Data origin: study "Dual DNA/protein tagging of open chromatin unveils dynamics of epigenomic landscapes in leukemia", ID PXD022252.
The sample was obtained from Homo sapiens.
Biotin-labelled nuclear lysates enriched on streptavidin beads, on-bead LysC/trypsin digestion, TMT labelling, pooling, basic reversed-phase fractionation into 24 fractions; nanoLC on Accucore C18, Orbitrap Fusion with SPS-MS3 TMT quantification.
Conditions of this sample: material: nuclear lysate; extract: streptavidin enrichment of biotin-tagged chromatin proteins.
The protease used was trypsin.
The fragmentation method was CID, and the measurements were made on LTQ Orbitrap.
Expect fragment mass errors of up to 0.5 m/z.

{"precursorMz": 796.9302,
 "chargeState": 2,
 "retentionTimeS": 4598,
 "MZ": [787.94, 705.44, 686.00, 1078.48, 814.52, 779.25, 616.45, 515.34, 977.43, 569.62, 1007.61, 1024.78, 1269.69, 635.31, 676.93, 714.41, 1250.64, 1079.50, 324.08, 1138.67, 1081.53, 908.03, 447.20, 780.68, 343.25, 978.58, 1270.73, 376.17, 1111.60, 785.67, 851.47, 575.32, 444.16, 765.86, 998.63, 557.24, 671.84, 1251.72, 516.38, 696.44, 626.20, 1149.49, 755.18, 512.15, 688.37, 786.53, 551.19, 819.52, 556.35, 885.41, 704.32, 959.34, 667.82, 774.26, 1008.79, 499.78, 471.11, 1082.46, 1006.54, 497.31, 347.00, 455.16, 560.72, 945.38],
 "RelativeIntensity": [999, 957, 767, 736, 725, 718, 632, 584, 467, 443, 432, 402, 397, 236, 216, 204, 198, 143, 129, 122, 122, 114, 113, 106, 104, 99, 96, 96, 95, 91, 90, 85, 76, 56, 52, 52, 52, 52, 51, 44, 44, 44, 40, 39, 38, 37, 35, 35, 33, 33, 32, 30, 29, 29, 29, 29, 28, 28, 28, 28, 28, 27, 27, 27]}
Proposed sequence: [TMT6plex]-LTATPTPLGGMTGF 0.99
Molecular formula: C69[13C]4H118N15[15N]O21S
Calculated monoisotopic mass: 1591.8483 Da
Cleavages seen: 8 of 13
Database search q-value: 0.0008
From protein: Splicing factor 3B subunit 1 (SF3B1, O75533)
Residues: 431-444
Matched peaks: 324.08 (y3 +TGF); 455.16 (y4 +M); 512.15 (y5 +G); 779.25 (y8 +PLG); 977.43 (y10 +PT); 1078.48 (y11 +T); 1149.49 (y12 +A); 1250.64 (y13 +T); 343.25 (b1 +[TMT6plex]-L); 444.16 (b2 +T); 515.34 (b3 +A); 616.45 (b4 +T); 814.52 (b6 +PT); 1081.53 (b9 +PLG); 1138.67 (b10 +G); 1269.69 (b11 +M); 551.19 (y6-H2O); 497.31 (b3-H2O); 696.44 (b5-NH3); 1006.54 (b8-H2O); 787.94 (parent-H2O 2+); 516.38 (b3 13C); 978.58 (y10 13C); 1079.50 (y11 13C); 1082.46 (b9 13C); 1270.73 (b11 13C)